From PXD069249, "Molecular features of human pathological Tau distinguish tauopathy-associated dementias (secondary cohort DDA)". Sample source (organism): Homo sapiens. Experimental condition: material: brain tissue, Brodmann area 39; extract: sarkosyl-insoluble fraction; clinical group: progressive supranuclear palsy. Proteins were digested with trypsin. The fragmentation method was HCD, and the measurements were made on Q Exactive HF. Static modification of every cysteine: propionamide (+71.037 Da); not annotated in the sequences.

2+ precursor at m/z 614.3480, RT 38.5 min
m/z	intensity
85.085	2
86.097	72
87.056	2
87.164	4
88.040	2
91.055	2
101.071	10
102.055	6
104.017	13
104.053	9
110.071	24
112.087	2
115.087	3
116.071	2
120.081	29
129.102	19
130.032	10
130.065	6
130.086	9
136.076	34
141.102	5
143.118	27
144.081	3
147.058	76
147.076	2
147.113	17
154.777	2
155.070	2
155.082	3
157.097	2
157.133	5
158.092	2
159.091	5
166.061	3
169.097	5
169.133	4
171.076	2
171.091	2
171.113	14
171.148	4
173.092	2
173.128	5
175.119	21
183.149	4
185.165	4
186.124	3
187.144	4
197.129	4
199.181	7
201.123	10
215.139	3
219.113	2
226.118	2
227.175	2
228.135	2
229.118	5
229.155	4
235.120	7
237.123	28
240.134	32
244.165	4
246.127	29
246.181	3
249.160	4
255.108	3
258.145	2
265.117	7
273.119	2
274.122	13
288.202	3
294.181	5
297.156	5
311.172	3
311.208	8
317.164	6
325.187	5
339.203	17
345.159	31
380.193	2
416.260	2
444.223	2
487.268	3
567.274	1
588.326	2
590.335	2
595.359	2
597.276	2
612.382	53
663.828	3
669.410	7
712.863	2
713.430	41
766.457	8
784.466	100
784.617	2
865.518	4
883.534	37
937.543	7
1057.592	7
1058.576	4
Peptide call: GLCVATPVQLR (confidence 99%)
Monoisotopic mass: 1226.6805 Da
Mass error: +0.7 ppm
Observed mass: 1226.681 Da
Stretches of unproven order: G1-L2, P7-V8
Matched peaks:
* 86.10 = imm L/I
* 101.07 = imm Q
* 112.09 = imm R-NH3
* 143.12 = a2
* 155.08 = internal-AT-H2O
* 158.09 = y1-NH3
* 169.13 = internal-PV-CO
* 171.11 = b2
* 173.09 = internal-AT
* 175.12 = y1
* 197.13 = internal-PV
* 228.14 = internal-VQ
* 246.13 = internal-CV-CO
* 274.12 = internal-CV
* 288.20 = y2
* 317.16 = a3
* 325.19 = internal-PVQ
* 345.16 = b3
* 416.26 = y3
* 444.22 = b4
* 595.36 = y5-NH3
* 612.38 = y5
* 713.43 = y6
* 766.46 = y7-H2O
* 784.47 = y7
* 865.52 = y8-H2O
* 883.53 = y8